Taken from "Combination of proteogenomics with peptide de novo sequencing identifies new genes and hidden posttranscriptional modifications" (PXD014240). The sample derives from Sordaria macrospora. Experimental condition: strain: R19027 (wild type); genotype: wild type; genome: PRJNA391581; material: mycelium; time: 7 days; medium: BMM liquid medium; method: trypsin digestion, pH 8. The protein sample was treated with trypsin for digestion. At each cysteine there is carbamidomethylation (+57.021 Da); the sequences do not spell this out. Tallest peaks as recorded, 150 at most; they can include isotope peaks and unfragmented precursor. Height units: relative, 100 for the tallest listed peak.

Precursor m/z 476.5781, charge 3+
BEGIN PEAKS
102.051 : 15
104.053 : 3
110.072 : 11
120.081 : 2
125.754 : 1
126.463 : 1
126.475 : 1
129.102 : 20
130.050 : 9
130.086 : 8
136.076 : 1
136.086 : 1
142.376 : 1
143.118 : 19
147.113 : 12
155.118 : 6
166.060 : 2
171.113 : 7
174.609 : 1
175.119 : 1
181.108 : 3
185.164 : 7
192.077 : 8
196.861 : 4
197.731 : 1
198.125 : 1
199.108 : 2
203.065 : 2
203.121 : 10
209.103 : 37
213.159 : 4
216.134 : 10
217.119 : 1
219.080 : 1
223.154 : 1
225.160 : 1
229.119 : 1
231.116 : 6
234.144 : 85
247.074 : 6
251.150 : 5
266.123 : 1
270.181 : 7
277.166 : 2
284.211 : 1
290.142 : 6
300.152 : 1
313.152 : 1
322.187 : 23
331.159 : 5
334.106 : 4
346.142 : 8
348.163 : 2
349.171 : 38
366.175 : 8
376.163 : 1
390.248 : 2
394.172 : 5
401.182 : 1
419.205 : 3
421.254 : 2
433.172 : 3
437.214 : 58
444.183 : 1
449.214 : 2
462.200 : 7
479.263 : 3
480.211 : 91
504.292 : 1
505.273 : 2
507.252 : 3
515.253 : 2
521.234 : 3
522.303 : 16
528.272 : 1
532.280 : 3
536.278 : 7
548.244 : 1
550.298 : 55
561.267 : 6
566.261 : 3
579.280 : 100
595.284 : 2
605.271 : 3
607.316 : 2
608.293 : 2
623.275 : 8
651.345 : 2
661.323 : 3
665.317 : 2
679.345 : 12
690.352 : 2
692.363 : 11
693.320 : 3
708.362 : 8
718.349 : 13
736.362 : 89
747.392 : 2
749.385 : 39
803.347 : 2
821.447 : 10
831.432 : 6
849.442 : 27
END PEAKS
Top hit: AHLDLEGLVMDSK [very strong]
Precursor mass error: -0.1 ppm
Share of listed intensity explained: 87%
Cleavages seen: 11 of 12
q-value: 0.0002
Protein match: Argininosuccinate synthase (SMACR_05724, A0A8S9A3T6)
Protein's organism: Sordaria macrospora
Neutral mass: 1426.712 Da
Cleavage: one end was not made by the enzyme
Fragment matches:
mz,ion
104.053,imm. M
110.072,imm. H
129.102,y1-H2O
130.086,y1-NH3
143.118,int GL-CO
147.113,y1
171.113,int GL
181.108,a2
185.164,int LV-CO
203.065,int DS
203.121,int VM-CO
209.103,b2
213.159,int LV
216.134,y2-H2O
217.119,y2-NH3
219.080,int MD-CO
223.154,int HL-CO
229.119,int LD
231.116,int VM
234.144,y2
247.074,int MD
251.150,int HL
270.181,int GLV
290.142,y5²⁺
300.152,int LEG
322.187,b3
331.159,y3-H2O
334.106,int MDS
346.142,int VMD
349.171,y3
366.175,int HLD
419.205,b4-H2O
433.172,int VMDS
437.214,b4
462.200,y4-H2O
479.263,int HLDL
480.211,y4
522.303,a5
550.298,b5
561.267,y5-H2O
579.280,y5
651.345,a6
661.323,b6-H2O
679.345,b6
692.363,y6
708.362,a7
718.349,b7-H2O
736.362,b7
749.385,y7
821.447,a8
831.432,b8-H2O
849.442,b8